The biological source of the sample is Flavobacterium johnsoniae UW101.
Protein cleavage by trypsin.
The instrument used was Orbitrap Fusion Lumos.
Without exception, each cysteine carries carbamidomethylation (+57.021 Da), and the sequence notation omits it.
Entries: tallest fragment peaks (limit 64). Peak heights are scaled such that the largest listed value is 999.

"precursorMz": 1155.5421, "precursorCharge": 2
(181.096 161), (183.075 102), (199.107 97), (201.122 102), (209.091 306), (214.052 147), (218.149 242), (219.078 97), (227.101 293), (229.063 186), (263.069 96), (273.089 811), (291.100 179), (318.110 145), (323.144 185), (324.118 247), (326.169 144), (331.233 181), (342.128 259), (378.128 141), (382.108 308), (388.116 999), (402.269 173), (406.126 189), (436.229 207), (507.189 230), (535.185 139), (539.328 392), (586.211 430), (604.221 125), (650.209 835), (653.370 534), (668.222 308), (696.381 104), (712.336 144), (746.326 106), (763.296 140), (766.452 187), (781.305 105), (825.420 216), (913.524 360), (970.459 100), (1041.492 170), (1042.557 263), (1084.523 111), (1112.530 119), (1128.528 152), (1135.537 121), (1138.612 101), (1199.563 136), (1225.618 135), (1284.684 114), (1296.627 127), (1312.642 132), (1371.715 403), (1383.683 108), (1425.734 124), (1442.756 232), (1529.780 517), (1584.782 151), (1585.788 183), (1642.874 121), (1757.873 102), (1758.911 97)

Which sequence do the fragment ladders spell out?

Converting the precursor at m/z 1155.5421 (2+) to neutral mass gives 2309.070 Da.

y series, C-terminal residue first, counted from water plus a proton (19.018):
y2 218.149: +199.131 = a gap that may be A + K (this step gives no order)
y3 331.233: +113.084 = L/I
y4 402.269: +71.036 = A
y5 539.328: +137.059 = H
y6 653.370: +114.042 = N
y7 766.452: +113.082 = L/I
y8 913.524: +147.072 = F
y9 1042.557: +129.033 = E
y11 1284.684: +242.127 = a gap that may be E + L/I, or K + N (this step gives no order)
y12 1371.715: +87.031 = S
y13 1442.756: +71.041 = A
y14 1529.780: +87.024 = S
y15 1642.874: +113.094 = L/I
From the end of the y ladder to the whole peptide (MH+): 667.20 = an unresolved gap

b series (read from the N-terminus; start 1.007, a proton):
b(n) 291.100: +290.093 = an unresolved gap
b(n) 406.126: +115.026 = D
b(n) 668.222: +262.096 = a gap that may be D + F, or M + M (this step gives no order)
b(n) 781.305: +113.083 = L/I

Putting the steps together: {290.093}D{262.096}LSAS{242.127}EFLNHAL{199.131}. This is not a full sequence. L stands for leucine or isoleucine, which have the same mass.

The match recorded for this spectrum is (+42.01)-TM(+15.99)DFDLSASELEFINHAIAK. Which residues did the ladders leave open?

Gap 290.093 -> (+42.01)-TM(+15.99) (290.094)
Gap 262.096 -> FD (262.095)
Gap 242.127 -> EL (242.127)
Gap 199.131 -> AK (199.132)
Calculated mass 2309.089 Da; observed 2309.070 Da.

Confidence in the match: 85%
Annotated peaks: 218.149 -> y2 +AK, 331.233 -> y3 +I, 402.269 -> y4 +A, 539.328 -> y5 +H, 653.370 -> y6 +N, 766.452 -> y7 +I, 913.524 -> y8 +F, 1042.557 -> y9 +E, 1284.684 -> y11 +EL, 1371.715 -> y12 +S, 1442.756 -> y13 +A, 1529.780 -> y14 +S, 1642.874 -> y15 +L, 291.100 -> b2 +(+42.01)-TM(+15.99), 406.126 -> b3 +D, 668.222 -> b5 +FD, 781.305 -> b6 +L, 201.122 -> y2-NH3, 1138.612 -> y10-NH3, 1425.734 -> y13-NH3, 227.101 -> b2-CH4SO, 273.089 -> b2-H2O, 342.128 -> b3-CH4SO, 388.116 -> b3-H2O, 535.185 -> b4-H2O, 604.221 -> b5-CH4SO, 650.209 -> b5-H2O, 763.296 -> b6-H2O, 378.128 -> a3, 263.069 -> M(+15.99)D internal, 323.144 -> NHA internal, 436.229 -> INHA internal